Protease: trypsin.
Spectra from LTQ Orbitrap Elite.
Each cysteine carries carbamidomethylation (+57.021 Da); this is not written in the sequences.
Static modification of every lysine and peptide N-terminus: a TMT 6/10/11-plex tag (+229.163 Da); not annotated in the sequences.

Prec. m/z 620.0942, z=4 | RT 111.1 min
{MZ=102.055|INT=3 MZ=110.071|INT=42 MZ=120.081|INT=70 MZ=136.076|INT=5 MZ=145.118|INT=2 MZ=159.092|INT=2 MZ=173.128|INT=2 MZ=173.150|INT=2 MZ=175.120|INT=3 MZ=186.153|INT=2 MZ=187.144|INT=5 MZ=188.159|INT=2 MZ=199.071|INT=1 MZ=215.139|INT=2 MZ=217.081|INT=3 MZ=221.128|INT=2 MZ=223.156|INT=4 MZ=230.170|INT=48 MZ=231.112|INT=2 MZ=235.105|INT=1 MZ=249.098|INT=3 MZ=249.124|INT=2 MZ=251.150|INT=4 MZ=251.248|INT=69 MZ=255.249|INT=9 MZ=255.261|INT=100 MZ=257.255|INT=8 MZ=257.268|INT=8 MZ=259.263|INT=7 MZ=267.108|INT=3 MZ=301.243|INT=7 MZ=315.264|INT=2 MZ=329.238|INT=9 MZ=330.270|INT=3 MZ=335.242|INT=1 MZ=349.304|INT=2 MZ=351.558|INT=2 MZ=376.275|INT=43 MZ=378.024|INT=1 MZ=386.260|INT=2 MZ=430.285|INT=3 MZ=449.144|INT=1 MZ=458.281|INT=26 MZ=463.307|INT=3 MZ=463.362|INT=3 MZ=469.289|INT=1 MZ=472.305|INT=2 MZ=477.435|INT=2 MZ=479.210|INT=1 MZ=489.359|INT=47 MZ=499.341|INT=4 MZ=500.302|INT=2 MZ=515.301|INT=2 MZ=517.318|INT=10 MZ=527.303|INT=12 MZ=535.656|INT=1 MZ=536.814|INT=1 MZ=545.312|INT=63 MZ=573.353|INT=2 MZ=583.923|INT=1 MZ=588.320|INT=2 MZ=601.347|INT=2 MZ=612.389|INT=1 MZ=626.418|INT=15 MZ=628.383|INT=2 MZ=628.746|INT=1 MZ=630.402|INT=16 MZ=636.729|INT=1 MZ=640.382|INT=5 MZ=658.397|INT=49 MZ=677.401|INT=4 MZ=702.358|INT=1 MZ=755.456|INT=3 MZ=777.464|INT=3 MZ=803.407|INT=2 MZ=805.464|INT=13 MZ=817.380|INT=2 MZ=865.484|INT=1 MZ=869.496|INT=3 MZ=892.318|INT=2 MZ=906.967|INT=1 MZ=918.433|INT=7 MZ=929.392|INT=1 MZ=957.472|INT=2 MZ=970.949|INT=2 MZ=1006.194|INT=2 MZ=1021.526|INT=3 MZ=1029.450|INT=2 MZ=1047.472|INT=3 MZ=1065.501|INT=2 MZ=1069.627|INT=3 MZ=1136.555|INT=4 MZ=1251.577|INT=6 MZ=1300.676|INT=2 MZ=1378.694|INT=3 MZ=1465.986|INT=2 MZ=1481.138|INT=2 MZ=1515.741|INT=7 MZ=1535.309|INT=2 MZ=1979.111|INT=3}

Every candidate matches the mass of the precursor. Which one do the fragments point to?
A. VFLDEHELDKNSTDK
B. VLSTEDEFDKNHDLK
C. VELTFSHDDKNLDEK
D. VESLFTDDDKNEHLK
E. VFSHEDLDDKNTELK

Candidate D. Per candidate, the matched b and y ions number 2 for A, 4 for B, 3 for C, 13 for D and 3 for E.

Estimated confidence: 0.99
Annotation: 102.055 -> immonium E, 110.071 -> immonium H, 120.081 -> immonium F, 199.071 -> internal ES-H2O, 217.081 -> internal ES, 221.128 -> internal FT-CO, 223.156 -> internal HL-CO, 230.170 -> tag ion, 231.112 -> internal FT-H2O, 249.098 -> internal EH-H2O, 249.124 -> internal FT, 251.150 -> internal HL, 267.108 -> internal EH, 301.243 -> a1, 329.238 -> b1, 376.275 -> y1, 430.285 -> a2, 458.281 -> b2, 472.305 -> internal KN, 489.359 -> y2, 517.318 -> a3, 527.303 -> b3-H2O, 545.312 -> b3, 588.320 -> internal DDK, 601.347 -> internal KNE, 626.418 -> y3, 630.402 -> a4, 640.382 -> b4-H2O, 658.397 -> b4, 702.358 -> internal DDKN, 755.456 -> y4, 777.464 -> a5, 805.464 -> b5, 869.496 -> y5, 1021.526 -> b7, 1136.555 -> b8, 1251.577 -> b9